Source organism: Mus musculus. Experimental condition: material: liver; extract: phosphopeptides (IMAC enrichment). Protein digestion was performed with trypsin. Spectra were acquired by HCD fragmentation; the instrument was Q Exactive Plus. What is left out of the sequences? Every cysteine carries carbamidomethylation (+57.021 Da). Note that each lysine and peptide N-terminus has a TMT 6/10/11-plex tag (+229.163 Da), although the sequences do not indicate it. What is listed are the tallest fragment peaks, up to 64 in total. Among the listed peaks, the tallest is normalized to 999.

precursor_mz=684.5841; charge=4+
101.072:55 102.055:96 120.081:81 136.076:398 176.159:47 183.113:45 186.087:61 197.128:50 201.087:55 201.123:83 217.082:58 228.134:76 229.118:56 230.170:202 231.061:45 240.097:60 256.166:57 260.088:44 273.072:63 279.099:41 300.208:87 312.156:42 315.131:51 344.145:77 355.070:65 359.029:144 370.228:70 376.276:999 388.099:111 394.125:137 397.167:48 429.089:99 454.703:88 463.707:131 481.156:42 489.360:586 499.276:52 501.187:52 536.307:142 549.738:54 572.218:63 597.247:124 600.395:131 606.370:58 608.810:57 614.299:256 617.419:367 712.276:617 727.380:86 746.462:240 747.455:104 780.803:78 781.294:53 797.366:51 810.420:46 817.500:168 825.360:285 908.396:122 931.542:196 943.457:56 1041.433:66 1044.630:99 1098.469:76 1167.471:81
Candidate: S(+79.97)AEDLTDGSYDDILNAEQLK
Est. probability: 99%
Modified residues: phosphorylation on S1; Molecular formula: C108[13C]8H186N25[15N]2O46P; Calculated monoisotopic mass: 2734.2992 Da; Precursor error: +3.0 ppm; Explained intensity: 76%; Bond coverage: 12 of 19; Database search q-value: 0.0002; Protein match: Armadillo repeat-containing protein 10 (Armc10, Q9D0L7); Precursor neutral mass: 2734.307 Da
Peak identities:
mz,ion
101.07,imm. Q
102.06,imm. E
136.08,imm. Y
186.09,int(NA)
201.09,int(AE)
201.12,int(DL-28)
217.08,int(TD)
228.13,int(LN)
229.12,int(DL)
230.17,whole tag
231.06,int(DD)
260.09,int(DGS)
279.10,int(YD)
315.13,int(NAE)
344.15,int(DDI)
370.23,b2-98
376.28,y1
394.13,int(YDD)
397.17,b1
481.16,int(SYDD)
489.36,y2
499.28,b3-98
597.25,b3
600.40,y3-17
614.30,b4-98
617.42,y3
712.28,b4
727.38,b5-98
746.46,y4
797.37,a5
817.50,y5
825.36,b5
908.40,b6-18
931.54,y6
943.46,b7-98
1041.43,b7
1044.63,y7
1167.47,b9-18